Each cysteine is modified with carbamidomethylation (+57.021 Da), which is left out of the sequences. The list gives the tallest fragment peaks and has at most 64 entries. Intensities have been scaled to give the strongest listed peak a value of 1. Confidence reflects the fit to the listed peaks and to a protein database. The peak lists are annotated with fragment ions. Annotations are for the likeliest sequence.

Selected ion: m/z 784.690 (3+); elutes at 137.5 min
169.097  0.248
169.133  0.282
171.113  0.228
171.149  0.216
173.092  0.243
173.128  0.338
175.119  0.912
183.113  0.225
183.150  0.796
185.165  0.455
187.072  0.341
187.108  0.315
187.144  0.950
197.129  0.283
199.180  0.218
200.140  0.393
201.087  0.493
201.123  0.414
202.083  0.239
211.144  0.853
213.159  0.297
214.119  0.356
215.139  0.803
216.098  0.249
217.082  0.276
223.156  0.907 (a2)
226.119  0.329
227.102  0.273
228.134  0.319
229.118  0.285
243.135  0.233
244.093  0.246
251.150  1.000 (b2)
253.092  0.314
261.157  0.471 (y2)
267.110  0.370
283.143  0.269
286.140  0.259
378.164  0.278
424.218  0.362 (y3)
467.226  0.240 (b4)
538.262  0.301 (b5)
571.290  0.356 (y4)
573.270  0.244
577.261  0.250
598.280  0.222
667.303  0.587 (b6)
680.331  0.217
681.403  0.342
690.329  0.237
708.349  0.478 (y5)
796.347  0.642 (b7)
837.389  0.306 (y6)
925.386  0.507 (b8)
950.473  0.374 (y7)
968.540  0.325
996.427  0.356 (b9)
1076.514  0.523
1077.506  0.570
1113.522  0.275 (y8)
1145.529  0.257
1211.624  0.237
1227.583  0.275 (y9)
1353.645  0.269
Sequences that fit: {"HLSEAEEEAENYLEHFYNK": 0.99}
Elemental formula: C104H146N26O37
Calculated mass: 2351.0342 Da
Matched intensity: 30%
Backbone bonds with an ion: 15 of 18
Protein's organism: Caenorhabditis elegans
Precursor neutral mass: 2351.048 Da

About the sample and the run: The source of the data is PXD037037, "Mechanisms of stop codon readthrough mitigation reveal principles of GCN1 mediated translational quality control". Species in the dataset: Caenorhabditis elegans and Homo sapiens. The enzyme used for digestion was trypsin. Which instrument and fragmentation? Q Exactive HF and HCD.